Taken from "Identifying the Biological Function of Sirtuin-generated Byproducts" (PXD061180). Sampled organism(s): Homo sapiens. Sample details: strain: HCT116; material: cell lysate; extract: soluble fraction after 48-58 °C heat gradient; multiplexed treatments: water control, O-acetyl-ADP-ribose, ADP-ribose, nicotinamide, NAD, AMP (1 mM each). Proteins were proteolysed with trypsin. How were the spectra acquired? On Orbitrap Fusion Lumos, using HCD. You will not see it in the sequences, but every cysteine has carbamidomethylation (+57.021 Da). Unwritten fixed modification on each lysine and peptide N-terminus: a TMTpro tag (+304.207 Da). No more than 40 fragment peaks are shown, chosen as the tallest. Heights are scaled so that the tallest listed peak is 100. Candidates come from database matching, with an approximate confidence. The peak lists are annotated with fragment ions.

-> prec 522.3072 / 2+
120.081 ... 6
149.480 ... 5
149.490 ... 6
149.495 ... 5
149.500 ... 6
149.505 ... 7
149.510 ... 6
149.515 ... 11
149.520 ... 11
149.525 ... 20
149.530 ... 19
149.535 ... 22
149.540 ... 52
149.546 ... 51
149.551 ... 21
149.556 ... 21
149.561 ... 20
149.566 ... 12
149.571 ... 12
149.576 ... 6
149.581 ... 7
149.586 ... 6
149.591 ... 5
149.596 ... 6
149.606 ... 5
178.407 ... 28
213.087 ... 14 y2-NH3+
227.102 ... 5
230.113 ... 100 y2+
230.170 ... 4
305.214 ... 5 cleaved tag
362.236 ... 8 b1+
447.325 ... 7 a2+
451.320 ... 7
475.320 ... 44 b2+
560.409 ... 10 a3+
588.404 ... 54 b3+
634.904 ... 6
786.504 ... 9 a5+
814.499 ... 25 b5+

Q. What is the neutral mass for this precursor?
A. 1042.600 Da, obtained as 2 × (m/z − 1.00728).

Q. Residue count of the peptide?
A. Residues: 7.

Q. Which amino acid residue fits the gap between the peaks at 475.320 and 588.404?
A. The separation is 113.084, consistent with leucine or isoleucine (L/I) at residue mass 113.084.

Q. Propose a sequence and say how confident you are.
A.
#1 GLLPEPN [85%]

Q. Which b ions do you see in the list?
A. b1, b2, b3 and b5.

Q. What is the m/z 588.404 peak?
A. The signal at m/z 588.404 is annotated b3+: the first 3 residues (GLL), charge 1+.

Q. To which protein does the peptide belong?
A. Ribonucleoprotein PTB-binding 1 (RAVER1, Q8IY67), residues 323 to 329 (not unique: other genes encoding it, 1).